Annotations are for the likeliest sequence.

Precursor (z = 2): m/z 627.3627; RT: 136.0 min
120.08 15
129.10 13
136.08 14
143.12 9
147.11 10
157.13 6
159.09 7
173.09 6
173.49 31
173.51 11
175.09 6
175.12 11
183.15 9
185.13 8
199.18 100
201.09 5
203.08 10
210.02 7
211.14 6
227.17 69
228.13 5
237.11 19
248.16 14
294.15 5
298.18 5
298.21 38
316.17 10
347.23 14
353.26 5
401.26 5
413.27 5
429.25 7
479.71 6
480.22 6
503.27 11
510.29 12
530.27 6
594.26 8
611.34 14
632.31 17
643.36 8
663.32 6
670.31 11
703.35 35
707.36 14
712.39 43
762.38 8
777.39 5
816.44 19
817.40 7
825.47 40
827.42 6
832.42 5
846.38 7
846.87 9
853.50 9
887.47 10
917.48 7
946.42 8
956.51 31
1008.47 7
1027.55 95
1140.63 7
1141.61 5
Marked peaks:
147.11 → y1
248.16 → y2
347.23 → y3
510.29 → y4
611.34 → y5
712.39 → y6
825.47 → y7
956.51 → y8
1027.55 → y9
1140.63 → y10
227.17 → b2
298.21 → b3
429.25 → b4
129.10 → y1-H2O
199.18 → a2
401.26 → a4
157.13 → int LA-CO
175.09 → int AM-CO
185.13 → int LA
203.08 → int AM
316.17 → int LAM
136.08 → imm. Y
Sequence: LLAMLTTYVTK - very strong
PTMs: none | Molecular formula: C58H100N12O16S | Theoretical neutral mass: 1252.7101 Da | Precursor mass error: +0.6 ppm | Precursor neutral mass: 1252.711 Da | Order taken from the database: none

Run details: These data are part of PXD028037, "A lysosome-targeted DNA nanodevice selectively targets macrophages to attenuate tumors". Sample species: Mus musculus. Cells lysed in 4% sodium deoxycholate, reduced with DTT, alkylated with iodoacetamide, trypsin digested overnight, SDC removed by TFA precipitation, desalted on Oasis HLB µElution plate; LC-MS/MS on Orbitrap Fusion Lumos. Enzyme used for proteolysis: trypsin. MS/MS on Orbitrap Fusion Lumos, fragmentation by HCD.